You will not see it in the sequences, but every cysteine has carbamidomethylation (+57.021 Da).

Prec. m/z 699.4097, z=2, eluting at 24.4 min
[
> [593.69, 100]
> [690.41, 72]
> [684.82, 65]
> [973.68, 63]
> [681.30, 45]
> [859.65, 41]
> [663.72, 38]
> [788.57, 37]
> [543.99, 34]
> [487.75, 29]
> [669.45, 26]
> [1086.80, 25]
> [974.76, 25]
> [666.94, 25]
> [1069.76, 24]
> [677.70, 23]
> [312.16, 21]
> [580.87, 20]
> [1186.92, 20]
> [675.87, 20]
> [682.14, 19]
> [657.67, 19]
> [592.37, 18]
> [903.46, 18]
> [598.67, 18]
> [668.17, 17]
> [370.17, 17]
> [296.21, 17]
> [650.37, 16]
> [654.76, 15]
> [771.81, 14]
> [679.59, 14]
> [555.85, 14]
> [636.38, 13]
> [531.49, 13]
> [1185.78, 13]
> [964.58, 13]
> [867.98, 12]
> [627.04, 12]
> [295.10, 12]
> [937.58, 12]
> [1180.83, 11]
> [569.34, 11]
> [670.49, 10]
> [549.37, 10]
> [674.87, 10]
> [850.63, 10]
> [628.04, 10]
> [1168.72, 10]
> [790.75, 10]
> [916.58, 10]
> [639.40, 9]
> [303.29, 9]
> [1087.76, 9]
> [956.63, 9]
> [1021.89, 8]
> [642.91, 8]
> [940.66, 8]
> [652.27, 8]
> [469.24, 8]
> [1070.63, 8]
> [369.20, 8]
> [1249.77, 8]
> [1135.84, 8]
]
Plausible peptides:
1. LVVLNAQEVEKR | high
Formula: C61H108N18O19 | Matched intensity: 38% | Bond coverage: 7 of 11 | Measured neutral mass: 1396.805 Da | Order not fixed by the main ion series: L1-V2, Q7-E8, V9-E10, K11-R12
Ion assignments:
[
> [593.69, 100] [y10++]
> [690.41, 72] [precursor-H2O++]
> [684.82, 65] [?]
> [973.68, 63] [y8+]
> [681.30, 45] [?]
> [859.65, 41] [y7+]
> [663.72, 38] [?]
> [788.57, 37] [y6+]
> [543.99, 34] [y9++]
> [487.75, 29] [?]
> [669.45, 26] [?]
> [1086.80, 25] [y9+]
> [974.76, 25] [y8+ isotope]
> [666.94, 25] [?]
> [1069.76, 24] [y9-NH3+]
> [677.70, 23] [?]
> [312.16, 21] [?]
> [580.87, 20] [?]
> [1186.92, 20] [?]
> [675.87, 20] [?]
> [682.14, 19] [?]
> [657.67, 19] [?]
> [592.37, 18] [?]
> [903.46, 18] [?]
> [598.67, 18] [?]
> [668.17, 17] [?]
> [370.17, 17] [?]
> [296.21, 17] [?]
> [650.37, 16] [?]
> [654.76, 15] [?]
> [771.81, 14] [?]
> [679.59, 14] [?]
> [555.85, 14] [?]
> [636.38, 13] [?]
> [531.49, 13] [y4+]
> [1185.78, 13] [y10+]
> [964.58, 13] [?]
> [867.98, 12] [?]
> [627.04, 12] [?]
> [295.10, 12] [?]
> [937.58, 12] [?]
> [1180.83, 11] [?]
> [569.34, 11] [?]
> [670.49, 10] [?]
> [549.37, 10] [?]
> [674.87, 10] [?]
> [850.63, 10] [b8-NH3+]
> [628.04, 10] [?]
> [1168.72, 10] [?]
> [790.75, 10] [?]
> [916.58, 10] [?]
> [639.40, 9] [?]
> [303.29, 9] [y2+]
> [1087.76, 9] [y9+ isotope]
> [956.63, 9] [y8-NH3+]
> [1021.89, 8] [?]
> [642.91, 8] [?]
> [940.66, 8] [?]
> [652.27, 8] [?]
> [469.24, 8] [?]
> [1070.63, 8] [y9-NH3+ isotope]
> [369.20, 8] [?]
> [1249.77, 8] [?]
> [1135.84, 8] [?]
]

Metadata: For digestion, trypsin was used. Instrument used: LTQ Orbitrap Elite. Fragmentation used: CID. Fragment masses are of low resolution, good to about 0.5 m/z.